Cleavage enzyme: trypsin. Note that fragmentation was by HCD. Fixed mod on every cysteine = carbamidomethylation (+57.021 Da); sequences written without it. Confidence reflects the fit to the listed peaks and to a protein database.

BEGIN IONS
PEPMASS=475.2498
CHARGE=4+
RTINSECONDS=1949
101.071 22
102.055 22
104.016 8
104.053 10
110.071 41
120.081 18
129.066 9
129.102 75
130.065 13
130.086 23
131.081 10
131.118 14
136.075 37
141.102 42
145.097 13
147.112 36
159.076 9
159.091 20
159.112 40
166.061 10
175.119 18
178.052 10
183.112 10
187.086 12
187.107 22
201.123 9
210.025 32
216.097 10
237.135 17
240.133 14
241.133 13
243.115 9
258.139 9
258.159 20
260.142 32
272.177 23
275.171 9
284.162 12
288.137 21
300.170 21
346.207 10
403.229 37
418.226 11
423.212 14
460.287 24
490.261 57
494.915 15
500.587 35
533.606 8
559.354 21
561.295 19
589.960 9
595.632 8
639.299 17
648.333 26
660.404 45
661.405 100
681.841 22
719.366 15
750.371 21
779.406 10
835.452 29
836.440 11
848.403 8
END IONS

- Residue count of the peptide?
  It has 18 residues.

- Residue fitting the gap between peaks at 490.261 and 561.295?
  The gap amounts to 71.034; the matching residue is alanine (A) at residue mass 71.037.

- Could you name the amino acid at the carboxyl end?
  K, lysine.

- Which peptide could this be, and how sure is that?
  LWVHGLSKEQ(+0.98)ASASGAQK - 99%

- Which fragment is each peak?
  101.071: Q immonium, 102.055: E immonium, 110.071: H immonium, 129.102: y1-H2O, 130.086: y1-NH3, 147.112: y1, 159.091: W immonium, 216.097: int(ASG), 272.177: a2, 275.171: y2, 300.170: b2, 346.207: y3, 403.229: y4, 423.212: int(WVH), 490.261: y5, 500.587: y15 3+, 533.606: y16 3+, 561.295: y6, 595.632: y17 3+, 648.333: y7, 681.841: y14 2+, 719.366: y8, 750.371: y15 2+, 848.403: y9

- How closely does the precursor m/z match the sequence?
  Error +0.4 ppm vs. calculated m/z 475.2496.

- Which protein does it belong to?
  Semenogelin-2 (SEMG2, Q02383), residues 166 to 183.

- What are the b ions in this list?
  b2.

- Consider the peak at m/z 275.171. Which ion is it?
  You are looking at y2 at m/z 275.171, which corresponds to the last 2 residues (QK), charge 1+.